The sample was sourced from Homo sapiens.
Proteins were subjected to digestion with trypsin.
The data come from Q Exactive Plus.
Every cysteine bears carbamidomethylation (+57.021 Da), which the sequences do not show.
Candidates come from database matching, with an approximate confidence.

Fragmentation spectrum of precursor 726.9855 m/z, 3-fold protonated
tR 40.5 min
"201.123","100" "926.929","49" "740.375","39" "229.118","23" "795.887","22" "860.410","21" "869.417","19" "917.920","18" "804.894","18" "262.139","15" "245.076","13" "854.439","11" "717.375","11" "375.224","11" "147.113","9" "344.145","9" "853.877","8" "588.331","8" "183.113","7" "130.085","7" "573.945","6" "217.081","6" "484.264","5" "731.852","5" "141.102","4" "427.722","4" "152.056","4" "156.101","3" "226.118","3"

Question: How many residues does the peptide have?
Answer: Residue count: 18.

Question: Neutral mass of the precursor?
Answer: M = (m/z − 1.00728) × 3 = 2177.935 Da.

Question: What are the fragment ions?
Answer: 147.113 [y1] | 262.139 [y2] | 375.224 [y3] | 588.331 [y5] | 717.375 [y6] | 854.439 [y7] | 427.722 [y7++] | 484.264 [y8++] | 853.877 [y14++] | 229.118 [b2] | 344.145 [b3] | 130.085 [y1-NH3] | 740.375 [y13-H3PO4++] | 804.894 [y14-H3PO4++] | 869.417 [y15-H3PO4++] | 926.929 [y16-H3PO4++] | 201.123 [a2] | 217.081 [internal-DE-CO] | 245.076 [internal-DE]

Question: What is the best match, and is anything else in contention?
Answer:
  DLDEEGS[+79.9663]EKELHENVLDK | high, 99%

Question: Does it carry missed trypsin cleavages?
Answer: The chain stayed uncut after K9, which makes 1.